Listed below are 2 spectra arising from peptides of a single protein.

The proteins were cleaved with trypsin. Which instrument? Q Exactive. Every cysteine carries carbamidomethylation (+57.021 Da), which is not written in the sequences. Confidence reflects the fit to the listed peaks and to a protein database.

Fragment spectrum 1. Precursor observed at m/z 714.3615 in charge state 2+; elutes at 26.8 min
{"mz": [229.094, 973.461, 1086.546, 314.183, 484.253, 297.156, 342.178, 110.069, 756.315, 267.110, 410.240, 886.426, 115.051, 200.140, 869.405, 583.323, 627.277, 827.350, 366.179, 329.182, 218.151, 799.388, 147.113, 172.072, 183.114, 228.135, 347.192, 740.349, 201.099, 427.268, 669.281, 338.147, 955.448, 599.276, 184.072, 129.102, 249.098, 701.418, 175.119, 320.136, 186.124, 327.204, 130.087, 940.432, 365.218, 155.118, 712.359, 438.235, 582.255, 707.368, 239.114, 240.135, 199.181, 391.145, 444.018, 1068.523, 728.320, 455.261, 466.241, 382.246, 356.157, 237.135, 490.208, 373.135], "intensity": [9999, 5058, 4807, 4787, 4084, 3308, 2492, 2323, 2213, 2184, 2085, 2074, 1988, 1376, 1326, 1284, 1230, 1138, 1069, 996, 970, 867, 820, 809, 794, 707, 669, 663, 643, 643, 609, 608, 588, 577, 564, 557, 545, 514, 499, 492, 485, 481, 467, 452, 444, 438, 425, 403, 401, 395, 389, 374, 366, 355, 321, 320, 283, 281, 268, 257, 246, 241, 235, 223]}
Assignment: GGNILSSSEVHEAK
Confidence: almost certain, 99%
Explained peaks: 110.07 = immonium H, 115.05 = b2, 129.10 = y1-H2O, 130.09 = y1-NH3, 147.11 = y1, 172.07 = int GN, 200.14 = y2-H2O, 201.10 = a3, 218.15 = y2, 228.14 = int NI, 229.09 = b3, 237.14 = int VH, 239.11 = int HE-CO, 249.10 = int HE-H2O, 267.11 = int HE, 314.18 = a4, 320.14 = int HEA-H2O, 329.18 = y3-H2O, 338.15 = int HEA, 342.18 = b4, 347.19 = y3, 366.18 = int EVH, 391.15 = int SSSE, 427.27 = a5, 438.24 = b5-NH3, 455.26 = b5, 466.24 = y4-H2O, 484.25 = y4, 583.32 = y5, 712.36 = y6, 799.39 = y7, 869.41 = y8-NH3, 886.43 = y8, 955.45 = y9-H2O, 973.46 = y9, 1068.52 = y10-H2O, 1086.55 = y10

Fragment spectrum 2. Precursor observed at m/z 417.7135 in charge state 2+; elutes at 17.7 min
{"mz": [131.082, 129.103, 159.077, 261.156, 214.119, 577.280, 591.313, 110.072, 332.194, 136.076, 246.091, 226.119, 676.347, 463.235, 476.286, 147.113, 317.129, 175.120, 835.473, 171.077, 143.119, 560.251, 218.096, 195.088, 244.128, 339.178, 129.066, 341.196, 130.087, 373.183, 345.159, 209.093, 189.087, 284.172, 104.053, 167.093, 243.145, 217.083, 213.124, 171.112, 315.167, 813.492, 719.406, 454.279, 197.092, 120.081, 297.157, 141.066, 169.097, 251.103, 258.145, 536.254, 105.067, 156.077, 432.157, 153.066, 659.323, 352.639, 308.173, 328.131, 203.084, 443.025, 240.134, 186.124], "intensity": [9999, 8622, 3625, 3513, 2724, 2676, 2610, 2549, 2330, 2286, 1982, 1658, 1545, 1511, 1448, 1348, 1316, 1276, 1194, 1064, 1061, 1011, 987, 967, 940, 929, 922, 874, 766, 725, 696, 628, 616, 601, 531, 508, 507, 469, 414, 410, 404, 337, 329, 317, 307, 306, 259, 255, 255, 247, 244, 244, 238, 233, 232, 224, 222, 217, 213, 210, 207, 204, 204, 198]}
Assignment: SAVNMANK
Confidence: almost certain, 99%
Explained peaks: 104.05 = immonium M, 129.10 = y1-H2O, 130.09 = y1-NH3, 131.08 = a2, 141.07 = b2-H2O, 143.12 = int AV-CO, 147.11 = y1, 159.08 = b2, 171.11 = int AV, 186.12 = int VN-CO, 203.08 = int MA, 214.12 = int VN, 218.10 = int NM-CO, 240.13 = b3-H2O, 243.15 = y2-H2O, 244.13 = y2-NH3, 246.09 = int NM, 258.15 = b3, 261.16 = y2, 315.17 = y3-NH3, 317.13 = int NMA, 332.19 = y3, 345.16 = int VNM, 463.24 = y4, 560.25 = y5-NH3, 577.28 = y5, 659.32 = y6-NH3, 676.35 = y6

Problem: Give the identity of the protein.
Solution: Lipoprotein (HMPREF9195_00177, A0AA87TG25, Treponema medium).

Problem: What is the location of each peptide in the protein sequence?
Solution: GGNILSSSEVHEAK (133-146), SAVNMANK (185-192).

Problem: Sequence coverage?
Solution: Coverage by residue: 22 of 413 (5%).